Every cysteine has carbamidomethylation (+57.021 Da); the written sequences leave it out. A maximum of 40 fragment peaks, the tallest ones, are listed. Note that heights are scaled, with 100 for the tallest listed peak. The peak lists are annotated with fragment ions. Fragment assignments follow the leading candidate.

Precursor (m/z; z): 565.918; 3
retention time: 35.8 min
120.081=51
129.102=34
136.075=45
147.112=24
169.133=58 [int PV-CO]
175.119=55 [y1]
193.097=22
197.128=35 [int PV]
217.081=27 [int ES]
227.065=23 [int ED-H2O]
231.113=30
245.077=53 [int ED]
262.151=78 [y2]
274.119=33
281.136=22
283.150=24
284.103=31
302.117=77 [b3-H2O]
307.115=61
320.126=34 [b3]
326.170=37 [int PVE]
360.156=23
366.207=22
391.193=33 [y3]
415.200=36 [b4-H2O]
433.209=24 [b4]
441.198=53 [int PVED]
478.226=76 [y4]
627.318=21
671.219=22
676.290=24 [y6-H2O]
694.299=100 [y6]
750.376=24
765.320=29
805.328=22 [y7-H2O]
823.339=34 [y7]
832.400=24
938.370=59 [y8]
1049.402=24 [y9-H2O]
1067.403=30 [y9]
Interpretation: MSTLPVEDEESSESR
Reliability: 99%
Modified residues: none
Molecular formula: C67H110N18O31S
Bond coverage: 10 of 14
Protein match: General transcription factor II-I (GTF2I, P78347)
Order not shown by the fragments: M1-T3, P5-V6, E10-S11

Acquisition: Sample source (organism): Homo sapiens. Sample conditions: strain: K562; treatment: none (nuclear proteome); extract: nuclear extract, FASP digest; method: label-free, SAX fractionation; fraction: SAX pH 3. MS/MS fragmentation: HCD.